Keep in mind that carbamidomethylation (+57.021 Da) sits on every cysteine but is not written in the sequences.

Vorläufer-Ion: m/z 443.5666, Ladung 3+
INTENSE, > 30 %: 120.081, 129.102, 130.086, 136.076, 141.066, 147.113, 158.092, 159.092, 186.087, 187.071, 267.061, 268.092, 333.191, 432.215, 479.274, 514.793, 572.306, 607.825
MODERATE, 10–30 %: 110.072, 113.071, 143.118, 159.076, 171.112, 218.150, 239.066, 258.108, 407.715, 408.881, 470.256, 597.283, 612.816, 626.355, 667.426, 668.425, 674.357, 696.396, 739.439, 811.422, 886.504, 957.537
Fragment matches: {"147.113": "y1", "333.191": "y2", "470.256": "y3", "626.355": "y4", "739.439": "y5", "886.504": "y6", "957.537": "y7", "479.274": "y7++", "514.793": "y8++", "572.306": "y9++", "607.825": "y10++", "186.087": "b2", "129.102": "y1-H2O", "130.086": "y1-NH3", "158.092": "a2", "159.076": "int AD-CO", "187.071": "int AD", "258.108": "int ADA", "110.072": "H immonium", "120.081": "F immonium", "159.092": "W immonium"}
First choice: NADAAFLRHWK
Confidence in the match: 99%
Mods: none | Calculated mass: 1327.6786 Da | Bonds covered: 10 of 10 | From protein: E3 ubiquitin-protein ligase HECTD1 (HECTD1, Q9ULT8) | Position in protein: 1920-1930 | Organism: Homo sapiens

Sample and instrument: The biological material was derived from Homo sapiens. Sample details: material: brain; extract: sarkosyl-insoluble fraction; clinical group: Parkinson's disease; method: label-free LC-MS/MS, Q Exactive Plus. Proteins were digested with trypsin. The peptide ions were fragmented by HCD.